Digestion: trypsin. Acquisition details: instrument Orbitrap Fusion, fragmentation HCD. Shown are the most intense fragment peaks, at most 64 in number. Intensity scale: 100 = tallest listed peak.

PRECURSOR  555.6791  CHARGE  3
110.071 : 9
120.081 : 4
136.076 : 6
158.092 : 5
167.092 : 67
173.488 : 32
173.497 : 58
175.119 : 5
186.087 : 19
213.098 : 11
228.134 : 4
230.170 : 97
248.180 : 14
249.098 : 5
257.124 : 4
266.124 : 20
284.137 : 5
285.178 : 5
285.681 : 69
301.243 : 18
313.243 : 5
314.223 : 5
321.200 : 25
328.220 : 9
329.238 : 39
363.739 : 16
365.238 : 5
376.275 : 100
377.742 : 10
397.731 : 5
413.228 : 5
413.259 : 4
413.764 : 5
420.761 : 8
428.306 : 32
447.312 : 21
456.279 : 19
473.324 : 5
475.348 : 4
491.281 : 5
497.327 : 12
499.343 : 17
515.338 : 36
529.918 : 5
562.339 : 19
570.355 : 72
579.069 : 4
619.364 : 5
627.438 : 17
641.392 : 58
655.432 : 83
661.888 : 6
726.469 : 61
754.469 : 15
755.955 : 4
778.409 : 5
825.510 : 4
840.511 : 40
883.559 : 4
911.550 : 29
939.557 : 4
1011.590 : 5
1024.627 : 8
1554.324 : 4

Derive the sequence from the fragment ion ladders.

Precursor m/z 555.6791 at 3+ works out to 1664.015 Da neutral mass.

y series, C-terminal end first, starting from the mass of water plus a proton (19.018):
y1 376.275: +357.257 = K(+229.16)
y2 570.355: +194.080 = H(+57.02)
y3 641.392: +71.037 = A
y4 754.469: +113.077 = L/I
y5 825.510: +71.041 = A
y6 939.557: +114.047 = N
Between the last y ion and the whole peptide (MH+): 725.47 = an unassigned stretch

Reading from the N-terminal end, the b series starts at a proton (1.007):
b1 329.238: +328.231 = V with the terminal +229.16
b2 428.306: +99.068 = V
b3 499.343: +71.037 = A
b? 655.432: +156.089 = possibly R, or G + V (order not shown)
b? 726.469: +71.037 = A
b? 840.511: +114.042 = N
b? 911.550: +71.039 = A
b? 1024.627: +113.077 = L/I
Last b ion to whole peptide (MH+, less water): 622.39 = an unassigned stretch

These singly charged ions give only part of the sequence: (tmt)-VVA[156.089 Da]ANALAH(cam)K(tmt). Each L may be isoleucine.

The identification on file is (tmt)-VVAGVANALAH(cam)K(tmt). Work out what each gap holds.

Gap 156.089 -> GV (156.090)
Its calculated mass is 1664.014 Da, and the precursor gives 1664.015.

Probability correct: 90%
Fragment matches: immonium H = 110.071, AN-CO internal = 158.092, AN internal = 186.087, VAG internal = 228.134, tag ion = 230.170, ANA internal = 257.124, AH(cam) internal = 266.124, y2 2+ = 285.681, a1 = 301.243, y3 2+ = 321.200, b1 = 329.238, y1 = 376.275, y4 2+ = 377.742, y5 2+ = 413.259, y5 2+ isotope = 413.764, b2 = 428.306, b3 = 499.343, y2 = 570.355, y10 2+ = 619.364, a5 = 627.438, y3 = 641.392, b5 = 655.432, b6 = 726.469, y4 = 754.469, y5 = 825.510, b7 = 840.511, a8 = 883.559, b8 = 911.550, y6 = 939.557, b9 = 1024.627